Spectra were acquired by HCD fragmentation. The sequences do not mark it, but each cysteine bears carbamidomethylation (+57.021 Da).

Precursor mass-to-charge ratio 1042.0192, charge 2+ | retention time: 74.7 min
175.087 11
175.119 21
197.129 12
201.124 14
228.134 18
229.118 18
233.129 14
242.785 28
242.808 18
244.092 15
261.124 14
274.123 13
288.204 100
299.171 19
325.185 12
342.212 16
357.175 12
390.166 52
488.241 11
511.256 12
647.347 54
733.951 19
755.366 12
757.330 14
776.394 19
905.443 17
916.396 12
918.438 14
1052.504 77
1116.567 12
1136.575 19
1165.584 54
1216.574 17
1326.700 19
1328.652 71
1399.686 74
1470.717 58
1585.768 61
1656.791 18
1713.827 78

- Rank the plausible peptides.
  GGLAAGADAAYIFEEPFDIR
Match confidence: 0.90

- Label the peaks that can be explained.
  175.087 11 unknown
175.119 21 y1
197.129 12 unknown
201.124 14 DI-28 internal
228.134 18 b3
229.118 18 DI internal
233.129 14 unknown
242.785 28 unknown
242.808 18 unknown
244.092 15 GAD internal
261.124 14 unknown
274.123 13 unknown
288.204 100 y2
299.171 19 b4
325.185 12 unknown
342.212 16 unknown
357.175 12 unknown
390.166 52 unknown
488.241 11 unknown
511.256 12 unknown
647.347 54 y5
733.951 19 unknown
755.366 12 b10
757.330 14 unknown
776.394 19 y6
905.443 17 y7
916.396 12 unknown
918.438 14 b11
1052.504 77 y8
1116.567 12 unknown
1136.575 19 unknown
1165.584 54 y9
1216.574 17 unknown
1326.700 19 unknown
1328.652 71 y10
1399.686 74 y11
1470.717 58 y12
1585.768 61 y13
1656.791 18 y14
1713.827 78 y15

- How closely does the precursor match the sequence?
  m/z calculated: 1042.0102. Resulting error: +8.7 ppm.